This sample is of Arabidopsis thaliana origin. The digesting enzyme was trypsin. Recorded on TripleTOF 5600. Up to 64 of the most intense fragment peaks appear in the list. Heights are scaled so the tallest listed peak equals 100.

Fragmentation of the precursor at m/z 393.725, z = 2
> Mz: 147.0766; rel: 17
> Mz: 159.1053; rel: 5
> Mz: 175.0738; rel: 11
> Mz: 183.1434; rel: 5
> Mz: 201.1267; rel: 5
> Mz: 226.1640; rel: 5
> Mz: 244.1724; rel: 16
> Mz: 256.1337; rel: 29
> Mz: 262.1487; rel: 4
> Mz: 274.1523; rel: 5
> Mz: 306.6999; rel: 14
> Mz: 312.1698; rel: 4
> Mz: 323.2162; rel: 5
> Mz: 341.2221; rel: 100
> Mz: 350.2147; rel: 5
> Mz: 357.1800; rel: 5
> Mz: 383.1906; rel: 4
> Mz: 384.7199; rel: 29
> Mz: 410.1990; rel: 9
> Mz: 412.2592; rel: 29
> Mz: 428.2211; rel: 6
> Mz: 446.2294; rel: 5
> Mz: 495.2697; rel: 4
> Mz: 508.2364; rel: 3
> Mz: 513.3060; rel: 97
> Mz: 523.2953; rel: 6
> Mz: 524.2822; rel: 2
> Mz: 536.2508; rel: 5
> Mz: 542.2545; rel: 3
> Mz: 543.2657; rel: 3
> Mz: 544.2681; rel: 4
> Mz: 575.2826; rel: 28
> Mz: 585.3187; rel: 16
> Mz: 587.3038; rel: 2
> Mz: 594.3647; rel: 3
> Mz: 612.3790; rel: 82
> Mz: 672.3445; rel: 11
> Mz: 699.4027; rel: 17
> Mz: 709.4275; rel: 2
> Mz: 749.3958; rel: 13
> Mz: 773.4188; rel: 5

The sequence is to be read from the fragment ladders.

The precursor sits at m/z 393.725 with charge 2+, so the neutral mass is 785.435 Da.

Stepping through the y ions from the C-terminus, beginning from water plus a proton (19.018):
y2 244.1724: +225.1546 = possibly K + P
y3 341.2221: +97.0497 = P
y4 412.2592: +71.0371 = A
y5 513.3060: +101.0468 = T
y6 612.3790: +99.0730 = V
y7 699.4027: +87.0237 = S
Difference between MH+ and the last y ion: 87.04 = S

From a start of one proton (1.007), the b ions read from the N-terminal end:
b2 175.0738: +174.0665 = a gap consistent with S + S
b 446.2294: +271.1556 = an open gap
From the last b ion to the whole peptide (MH+ - H2O): 322.20 = an open gap

So far the sequence reads SSVTAP[225.1546 Da], with masses in place of the unread parts.

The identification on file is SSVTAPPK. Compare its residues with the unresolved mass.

225.1546: PK, 225.148 by calculation
Peptide mass: 785.428 Da (calculated).

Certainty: 99%
Annotation: 244.1724 y2 | 341.2221 y3 | 412.2592 y4 | 513.3060 y5 | 612.3790 y6 | 699.4027 y7 | 175.0738 b2 | 446.2294 b5 | 594.3647 y6-H2O | 256.1337 b3-H2O | 357.1800 b4-H2O | 428.2211 b5-H2O | 147.0766 a2 | 384.7199 parent-H2O++ | 201.1267 internal-VT